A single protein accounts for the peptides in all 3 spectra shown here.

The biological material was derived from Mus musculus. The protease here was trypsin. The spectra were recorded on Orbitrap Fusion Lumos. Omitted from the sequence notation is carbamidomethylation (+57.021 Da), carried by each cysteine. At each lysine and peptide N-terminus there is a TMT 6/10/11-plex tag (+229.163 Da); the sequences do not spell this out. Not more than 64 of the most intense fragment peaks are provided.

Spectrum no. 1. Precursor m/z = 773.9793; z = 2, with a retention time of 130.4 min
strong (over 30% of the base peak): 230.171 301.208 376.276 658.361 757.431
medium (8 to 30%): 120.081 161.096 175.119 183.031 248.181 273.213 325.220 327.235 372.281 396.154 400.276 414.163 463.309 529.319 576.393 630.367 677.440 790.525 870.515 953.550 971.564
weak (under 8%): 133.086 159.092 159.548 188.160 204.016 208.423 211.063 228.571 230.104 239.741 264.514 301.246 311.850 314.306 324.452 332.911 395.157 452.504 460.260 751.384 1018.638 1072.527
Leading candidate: AVEEVITISK (confident)
Ion assignments: 230.171 [tag ion] | 273.213 [a1] | 301.208 [b1] | 372.281 [a2] | 376.276 [y1] | 400.276 [b2] | 463.309 [y2] | 529.319 [b3] | 576.393 [y3] | 630.367 [a4] | 658.361 [b4] | 677.440 [y4] | 757.431 [b5] | 790.525 [y5] | 870.515 [b6] | 953.550 [b7-H2O] | 971.564 [b7] | 1018.638 [y7]

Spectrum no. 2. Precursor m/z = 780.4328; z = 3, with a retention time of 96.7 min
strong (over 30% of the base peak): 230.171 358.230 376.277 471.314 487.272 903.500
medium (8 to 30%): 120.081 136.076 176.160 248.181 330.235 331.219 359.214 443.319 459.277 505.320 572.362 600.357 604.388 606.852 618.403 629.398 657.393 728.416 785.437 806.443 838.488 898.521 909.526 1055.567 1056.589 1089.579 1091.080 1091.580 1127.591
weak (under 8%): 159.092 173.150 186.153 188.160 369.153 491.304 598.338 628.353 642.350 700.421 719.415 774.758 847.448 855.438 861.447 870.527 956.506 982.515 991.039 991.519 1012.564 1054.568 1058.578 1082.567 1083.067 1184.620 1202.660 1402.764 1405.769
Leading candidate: EQLQGLNDRFAGYIEK (confident)
Ion assignments: 120.081 [imm F] | 136.076 [imm Y] | 230.171 [tag ion] | 331.219 [a1] | 359.214 [b1] | 376.277 [y1] | 459.277 [a2] | 487.272 [b2] | 505.320 [y2] | 572.362 [a3] | 598.338 [y8-NH3(2+)] | 600.357 [b3] | 606.852 [y8(2+)] | 618.403 [y3] | 642.350 [b9(2+)] | 700.421 [a4] | 728.416 [b4] | 774.758 [parent-NH3(3+)] | 785.437 [b5] | 806.443 [y12(2+)] | 838.488 [y5] | 861.447 [b13(2+)] | 870.527 [a6] | 898.521 [b6] | 909.526 [y6] | 982.515 [b15(2+)] | 991.039 [y15(2+)] | 1012.564 [b7] | 1056.589 [y7] | 1127.591 [b8]

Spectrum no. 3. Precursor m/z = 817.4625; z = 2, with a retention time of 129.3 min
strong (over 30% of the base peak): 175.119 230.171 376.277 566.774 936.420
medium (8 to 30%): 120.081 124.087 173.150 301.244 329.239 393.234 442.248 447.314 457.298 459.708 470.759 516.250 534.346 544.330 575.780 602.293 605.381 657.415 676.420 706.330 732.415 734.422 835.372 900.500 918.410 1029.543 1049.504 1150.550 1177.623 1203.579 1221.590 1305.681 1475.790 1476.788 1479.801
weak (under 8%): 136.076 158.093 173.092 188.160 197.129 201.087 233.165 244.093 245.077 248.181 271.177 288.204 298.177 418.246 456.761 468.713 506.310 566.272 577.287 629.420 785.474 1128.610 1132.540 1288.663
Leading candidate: VQSLQDEVAFLR (confident)
Ion assignments: 120.081 [imm F] | 158.093 [y1-NH3] | 175.119 [y1] | 230.171 [tag ion] | 271.177 [y2-NH3] | 288.204 [y2] | 301.244 [a1] | 329.239 [b1] | 418.246 [y3-NH3] | 457.298 [b2] | 506.310 [y4] | 544.330 [b3] | 605.381 [y5] | 629.420 [a4] | 657.415 [b4] | 734.422 [y6] | 785.474 [b5] | 900.500 [b6] | 1029.543 [b7] | 1128.610 [b8] | 1177.623 [y10] | 1288.663 [y11-NH3] | 1305.681 [y11]

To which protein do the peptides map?
Neurofilament medium polypeptide (Nefm, P08553).

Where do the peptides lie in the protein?
EQLQGLNDRFAGYIEK (101-116), VQSLQDEVAFLR (222-233), AVEEVITISK (675-684).

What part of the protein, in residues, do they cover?
They cover 38 of 848 residues (4%).